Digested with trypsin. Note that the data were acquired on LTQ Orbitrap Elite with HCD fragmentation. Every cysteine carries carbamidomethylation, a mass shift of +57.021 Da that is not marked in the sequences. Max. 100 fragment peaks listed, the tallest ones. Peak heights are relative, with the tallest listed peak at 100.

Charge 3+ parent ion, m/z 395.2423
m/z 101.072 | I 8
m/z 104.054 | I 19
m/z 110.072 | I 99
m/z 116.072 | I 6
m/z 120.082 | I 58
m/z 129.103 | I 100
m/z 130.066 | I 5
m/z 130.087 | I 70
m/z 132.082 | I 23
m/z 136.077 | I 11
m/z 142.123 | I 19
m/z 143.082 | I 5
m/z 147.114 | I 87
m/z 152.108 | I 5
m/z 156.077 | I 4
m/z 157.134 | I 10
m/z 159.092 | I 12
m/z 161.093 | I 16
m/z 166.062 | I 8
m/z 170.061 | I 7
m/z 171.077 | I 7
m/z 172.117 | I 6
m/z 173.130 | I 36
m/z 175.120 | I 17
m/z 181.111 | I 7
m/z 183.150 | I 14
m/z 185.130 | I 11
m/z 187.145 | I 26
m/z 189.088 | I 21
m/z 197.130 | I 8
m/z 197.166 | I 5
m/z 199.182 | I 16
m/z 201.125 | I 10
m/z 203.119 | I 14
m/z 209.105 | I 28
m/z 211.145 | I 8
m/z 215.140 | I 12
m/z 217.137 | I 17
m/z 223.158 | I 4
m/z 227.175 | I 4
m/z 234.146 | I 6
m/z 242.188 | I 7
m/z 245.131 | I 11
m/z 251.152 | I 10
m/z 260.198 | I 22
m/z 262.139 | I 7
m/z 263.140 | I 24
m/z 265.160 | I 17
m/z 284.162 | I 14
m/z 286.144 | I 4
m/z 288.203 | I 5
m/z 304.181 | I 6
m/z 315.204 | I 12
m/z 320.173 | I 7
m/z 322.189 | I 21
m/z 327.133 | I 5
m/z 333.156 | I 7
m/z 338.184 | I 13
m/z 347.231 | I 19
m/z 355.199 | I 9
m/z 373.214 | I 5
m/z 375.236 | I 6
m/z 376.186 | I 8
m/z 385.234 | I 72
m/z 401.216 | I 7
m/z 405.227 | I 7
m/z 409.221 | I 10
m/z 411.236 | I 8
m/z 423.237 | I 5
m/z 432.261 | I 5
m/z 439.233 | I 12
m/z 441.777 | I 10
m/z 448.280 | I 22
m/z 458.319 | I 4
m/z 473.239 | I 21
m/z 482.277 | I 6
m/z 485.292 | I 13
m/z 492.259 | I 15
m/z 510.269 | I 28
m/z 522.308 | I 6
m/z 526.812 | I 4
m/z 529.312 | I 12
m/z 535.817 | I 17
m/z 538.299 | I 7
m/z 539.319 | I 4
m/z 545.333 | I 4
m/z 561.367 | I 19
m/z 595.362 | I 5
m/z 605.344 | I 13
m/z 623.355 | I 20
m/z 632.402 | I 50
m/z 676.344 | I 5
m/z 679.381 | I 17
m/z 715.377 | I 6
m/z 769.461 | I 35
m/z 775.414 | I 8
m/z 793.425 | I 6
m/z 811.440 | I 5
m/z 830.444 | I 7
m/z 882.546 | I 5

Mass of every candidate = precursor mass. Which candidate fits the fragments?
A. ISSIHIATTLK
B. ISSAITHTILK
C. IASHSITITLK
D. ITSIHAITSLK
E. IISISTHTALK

D; ITSIHAITSLK. b and y ions matched in the spectrum: 5 for A, 6 for B, 5 for C, 14 for D and 4 for E.

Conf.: 99%
Peaks accounted for:
129.103	y1-H2O
110.072	H immonium
147.114	y1
385.234	y7 2+
130.087	y1-NH3
632.402	y6
173.130	internal-SI-CO
769.461	y7
209.105	internal-HA
187.145	a2
448.280	y4
260.198	y2
322.189	internal-IHA
189.088	internal-TS
623.355	b6
561.367	y5
347.231	y3
535.817	y10 2+
161.093	internal-TS-CO
284.162	b3-H2O
605.344	b6-H2O
485.292	y9 2+
338.184	internal-SIH
439.233	internal-TSIH
215.140	b2
185.130	internal-AI
441.777	y8 2+
157.134	internal-AI-CO
251.152	internal-IH
409.221	internal-SIHA
201.125	internal-SI
197.130	b2-H2O
171.077	internal-TS-H2O
320.173	internal-SIH-H2O
181.111	internal-HA-CO
242.188	y2-H2O
423.237	internal-HAIT
882.546	y8
595.362	a6
223.158	internal-IH-CO
526.812	y10-H2O 2+